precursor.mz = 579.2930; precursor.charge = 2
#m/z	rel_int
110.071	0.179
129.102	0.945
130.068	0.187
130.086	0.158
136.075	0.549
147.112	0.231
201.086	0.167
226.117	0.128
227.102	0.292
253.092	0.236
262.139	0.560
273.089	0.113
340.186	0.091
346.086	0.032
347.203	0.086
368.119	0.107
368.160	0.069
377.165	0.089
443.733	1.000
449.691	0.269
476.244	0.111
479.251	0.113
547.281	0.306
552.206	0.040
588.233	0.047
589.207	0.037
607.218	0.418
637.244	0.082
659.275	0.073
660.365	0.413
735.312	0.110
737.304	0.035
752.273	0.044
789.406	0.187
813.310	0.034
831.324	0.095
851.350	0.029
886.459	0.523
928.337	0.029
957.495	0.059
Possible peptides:
  EAAPELAETAR - confident, 99%
Modified residues: none | Formula: C48H80N14O19 | Calculated mass: 1156.5724 Da | Error: -0.8 ppm | Backbone bonds with an ion: 7 of 10 | Protein match: DoxX (MSMEI_3172, I7FDP6) | Location: 261-271 | Protein's organism: Mycolicibacterium smegmatis | Measured neutral mass: 1156.571 Da | Stretches of unproven order: E1-A2, T9-R11
Identified fragments: y8(2+) at 443.733; y8 at 886.459; y6 at 660.365; y5 at 547.281; y7 at 789.406; b2 at 201.086; y9(2+) at 479.251; y4 at 476.244; internal PEL at 340.186; y3 at 347.203; y9 at 957.495

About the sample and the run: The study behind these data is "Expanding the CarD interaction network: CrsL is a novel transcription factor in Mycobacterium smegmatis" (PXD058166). The sample was sourced from Mycolicibacterium smegmatis. Recorded for this sample: material: cells; genotype: wild type (untagged); time: stationary phase (24 h); medium: Middlebrook 7H9 with 0.2% glycerol and 0.05% Tween 80; extract: anti-FLAG immunoprecipitation eluate. Digestion enzyme: trypsin. Instrument: Orbitrap Fusion Lumos; fragmentation: HCD.